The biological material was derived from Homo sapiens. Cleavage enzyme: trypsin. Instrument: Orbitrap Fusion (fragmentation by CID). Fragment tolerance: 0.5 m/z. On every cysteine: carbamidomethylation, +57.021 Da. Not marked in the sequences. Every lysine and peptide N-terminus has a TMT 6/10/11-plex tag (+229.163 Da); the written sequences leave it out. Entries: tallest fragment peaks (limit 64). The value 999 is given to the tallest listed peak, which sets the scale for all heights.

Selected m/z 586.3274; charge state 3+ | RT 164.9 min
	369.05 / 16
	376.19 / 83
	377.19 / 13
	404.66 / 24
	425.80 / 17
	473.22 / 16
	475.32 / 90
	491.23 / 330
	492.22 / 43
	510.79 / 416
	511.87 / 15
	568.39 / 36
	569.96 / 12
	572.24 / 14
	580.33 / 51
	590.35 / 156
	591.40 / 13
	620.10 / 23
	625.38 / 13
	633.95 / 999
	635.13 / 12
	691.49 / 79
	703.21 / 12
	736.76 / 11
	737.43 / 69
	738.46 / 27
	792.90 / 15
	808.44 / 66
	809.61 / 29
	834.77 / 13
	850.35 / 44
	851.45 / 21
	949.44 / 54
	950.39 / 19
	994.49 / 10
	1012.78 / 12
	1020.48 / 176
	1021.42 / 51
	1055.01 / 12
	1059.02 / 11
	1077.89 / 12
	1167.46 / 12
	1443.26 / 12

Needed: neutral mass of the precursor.
Multiplying (m/z − 1.00728) by 3 gives a neutral mass of 1755.960 Da.

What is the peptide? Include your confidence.
#1 VMENFVAFVDK (prob. 99%)

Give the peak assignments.
ion	m/z
y1	376.19
y1 iso1	377.19
y5 2+	404.66
b6 2+	475.32
y2	491.23
y2 iso1	492.22
b7 2+	510.79
p-H2O 3+	580.33
y3	590.35
y3 iso1	591.40
b9 2+	633.95
b10 2+	691.49
y4	737.43
y4 iso1	738.46
y5	808.44
y5 iso1	809.61
b5	850.35
b5 iso1	851.45
b6	949.44
b6 iso1	950.39
b7	1020.48
b7 iso1	1021.42

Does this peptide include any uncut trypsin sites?
There are none.

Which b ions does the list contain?
b5, b6, b7, b9 and b10.